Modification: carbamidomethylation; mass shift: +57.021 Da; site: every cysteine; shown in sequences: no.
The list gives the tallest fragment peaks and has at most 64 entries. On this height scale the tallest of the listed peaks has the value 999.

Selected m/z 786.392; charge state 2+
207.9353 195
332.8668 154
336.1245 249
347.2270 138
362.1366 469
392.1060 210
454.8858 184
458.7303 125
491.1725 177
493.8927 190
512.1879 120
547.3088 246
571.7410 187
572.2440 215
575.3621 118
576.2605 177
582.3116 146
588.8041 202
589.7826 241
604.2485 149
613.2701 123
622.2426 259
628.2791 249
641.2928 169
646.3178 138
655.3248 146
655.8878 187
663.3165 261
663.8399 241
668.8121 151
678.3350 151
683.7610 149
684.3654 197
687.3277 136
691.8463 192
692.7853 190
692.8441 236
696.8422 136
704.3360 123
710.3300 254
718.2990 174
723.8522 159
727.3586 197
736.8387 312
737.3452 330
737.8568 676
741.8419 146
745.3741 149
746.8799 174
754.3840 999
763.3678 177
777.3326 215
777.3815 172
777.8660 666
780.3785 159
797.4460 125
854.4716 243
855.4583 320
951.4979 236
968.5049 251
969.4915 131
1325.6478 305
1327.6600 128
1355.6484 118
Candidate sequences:
1. VM(ox)DELNGLHSELAK - very high
Modifications: oxidation on M2
Formula: C66H110N18O24S
Matched intensity: 38%
Cleavages seen: 9 of 13
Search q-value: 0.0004
Source protein: DCC-interacting protein 13-beta (Appl2, B4F779)
Location: 92-105
Taxon: Rattus norvegicus
Observed mass: 1570.769 Da
Stretches of unproven order: S10-K14
Peaks accounted for: 362.1366 b3 | 491.1725 b4 | 547.3088 y5 | 604.2485 b5 | 668.8121 b12-H2O²⁺ | 684.3654 y6 | 704.3360 b13-H2O²⁺ | 718.2990 b6 | 736.8387 y13²⁺ | 737.3452 y13²⁺ M+1 | 754.3840 precursor-CH4SO²⁺ | 777.3815 precursor-H2O²⁺ | 777.8660 precursor-NH3²⁺ | 797.4460 y7 | 854.4716 y8 | 951.4979 y9-NH3 | 968.5049 y9 | 1325.6478 y12

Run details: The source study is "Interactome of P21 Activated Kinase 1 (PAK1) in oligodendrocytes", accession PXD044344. This sample is of Rattus norvegicus origin. Experimental condition: material: primary oligodendrocyte culture cells; treatment: anti-PAK1 immunoprecipitation; time: 4 days in vitro; extract: PAK1 immunoprecipitate, in-gel trypsin digest. Proteolysis was carried out with trypsin. These spectra were measured on timsTOF Pro.